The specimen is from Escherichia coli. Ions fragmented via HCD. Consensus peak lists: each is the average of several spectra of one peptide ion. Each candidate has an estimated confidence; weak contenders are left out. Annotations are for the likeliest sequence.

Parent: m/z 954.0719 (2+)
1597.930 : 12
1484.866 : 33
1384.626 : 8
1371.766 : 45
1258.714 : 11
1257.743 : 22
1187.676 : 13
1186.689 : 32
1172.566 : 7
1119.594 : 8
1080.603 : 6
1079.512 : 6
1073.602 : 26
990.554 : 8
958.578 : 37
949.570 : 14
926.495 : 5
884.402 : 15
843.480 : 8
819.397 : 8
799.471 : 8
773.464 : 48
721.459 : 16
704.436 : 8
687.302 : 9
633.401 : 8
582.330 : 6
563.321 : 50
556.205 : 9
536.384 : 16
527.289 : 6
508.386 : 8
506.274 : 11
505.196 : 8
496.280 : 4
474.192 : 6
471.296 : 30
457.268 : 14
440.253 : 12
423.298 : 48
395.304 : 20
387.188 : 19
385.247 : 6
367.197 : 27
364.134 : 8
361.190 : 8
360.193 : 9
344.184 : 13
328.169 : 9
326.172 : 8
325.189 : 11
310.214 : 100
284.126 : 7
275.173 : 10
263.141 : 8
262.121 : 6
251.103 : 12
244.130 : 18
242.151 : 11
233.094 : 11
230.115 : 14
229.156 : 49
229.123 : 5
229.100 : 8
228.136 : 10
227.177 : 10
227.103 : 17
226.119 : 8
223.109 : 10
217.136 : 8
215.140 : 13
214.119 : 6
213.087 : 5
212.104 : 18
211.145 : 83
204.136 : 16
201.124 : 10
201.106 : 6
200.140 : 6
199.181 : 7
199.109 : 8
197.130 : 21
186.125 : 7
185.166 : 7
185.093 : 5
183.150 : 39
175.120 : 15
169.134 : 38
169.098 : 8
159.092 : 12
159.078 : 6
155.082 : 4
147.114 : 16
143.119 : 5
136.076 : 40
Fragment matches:
| m/z | ion |
|---|---|
| 147.114 | y1+ |
| 204.136 | y2+ |
| 367.197 | y3+ |
| 563.321 | y5+ |
| 773.464 | y7+ |
| 958.578 | y9+ |
| 1073.602 | y10+ |
| 1186.689 | y11+ |
| 1257.743 | y12+ |
| 1371.766 | y13+ |
| 1484.866 | y14+ |
| 1597.930 | y15+ |
| 799.471 | y15++ |
| 211.145 | b2+ |
| 310.214 | b3+ |
| 423.298 | b4+ |
| 536.384 | b5+ |
| 721.459 | b7+ |
| 949.570 | b9+ |
| 186.125 | y2-H2O+ |
| 633.401 | b6-NH3+ |
| 704.436 | b7-NH3+ |
| 183.150 | a2+ |
| 395.304 | a4+ |
| 508.386 | a5+ |
| 169.134 | PV-CO internal |
| 197.130 | PV internal |
| 199.181 | IL-CO internal |
| 200.140 | LN-CO internal |
| 201.124 | LD-CO internal |
| 227.177 | IL internal |
| 228.136 | LN internal |
| 229.123 | LD internal |
| 263.141 | VY internal |
| 360.193 | PVY internal |
| 136.076 | immonium Y |
| 1187.676 | y11+ isotope |
Hits:
  PLVILNALDGKPLPVYGK (almost certain, 99%)
Backbone bonds with an ion: 13 of 17 | Stretches of unproven order: P1-L2, G10-K11, P12-L13, P14-V15